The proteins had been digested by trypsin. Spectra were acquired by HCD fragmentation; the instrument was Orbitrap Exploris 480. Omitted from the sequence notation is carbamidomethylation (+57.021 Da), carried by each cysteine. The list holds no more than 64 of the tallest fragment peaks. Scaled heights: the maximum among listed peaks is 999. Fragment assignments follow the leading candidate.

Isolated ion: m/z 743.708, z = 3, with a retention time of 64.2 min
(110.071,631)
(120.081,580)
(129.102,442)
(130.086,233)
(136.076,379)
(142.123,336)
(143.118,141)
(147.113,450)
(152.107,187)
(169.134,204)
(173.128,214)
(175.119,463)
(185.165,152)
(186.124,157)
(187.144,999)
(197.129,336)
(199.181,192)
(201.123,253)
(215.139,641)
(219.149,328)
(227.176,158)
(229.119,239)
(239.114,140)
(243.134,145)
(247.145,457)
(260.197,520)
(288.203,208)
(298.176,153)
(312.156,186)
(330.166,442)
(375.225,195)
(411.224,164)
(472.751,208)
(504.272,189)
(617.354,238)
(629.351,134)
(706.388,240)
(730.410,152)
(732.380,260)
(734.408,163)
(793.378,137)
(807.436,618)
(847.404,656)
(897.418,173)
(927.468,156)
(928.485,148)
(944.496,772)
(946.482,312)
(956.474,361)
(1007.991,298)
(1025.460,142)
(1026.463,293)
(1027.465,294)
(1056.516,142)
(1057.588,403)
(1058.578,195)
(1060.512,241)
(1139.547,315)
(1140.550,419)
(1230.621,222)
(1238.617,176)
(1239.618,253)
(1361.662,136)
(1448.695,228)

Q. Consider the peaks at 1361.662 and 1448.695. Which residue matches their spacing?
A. The interval measures 87.033 and matches serine (S), residue mass 87.032.

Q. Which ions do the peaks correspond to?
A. 147.113 = y1+, 260.197 = y2+, 375.225 = y3+, 504.272 = y4+, 617.354 = y5+, 732.380 = y6+, 847.404 = y7+, 946.482 = y8+, 1060.512 = y9+, 1230.621 = y11+, 1361.662 = y12+, 1448.695 = y13+, 793.378 = y14++, 1007.991 = y19++, 215.139 = b2+, 1056.516 = b11+, 129.102 = y1-H2O+, 130.086 = y1-NH3+, 197.129 = b2-H2O+, 298.176 = b3-H2O+, 187.144 = a2+, 110.071 = immonium H

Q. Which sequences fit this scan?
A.
1. LTTSGIAHSMGLNVDDIEDIK [almost certain, 99%]
Another precursor seems to contribute: LDTVLHTFAEAIR (2+), giving 175.119 = y1+, 229.119 = b2+, 288.203 = y2+, 330.166 = b3+, 706.388 = y6+, 807.436 = y7+, 944.496 = y8+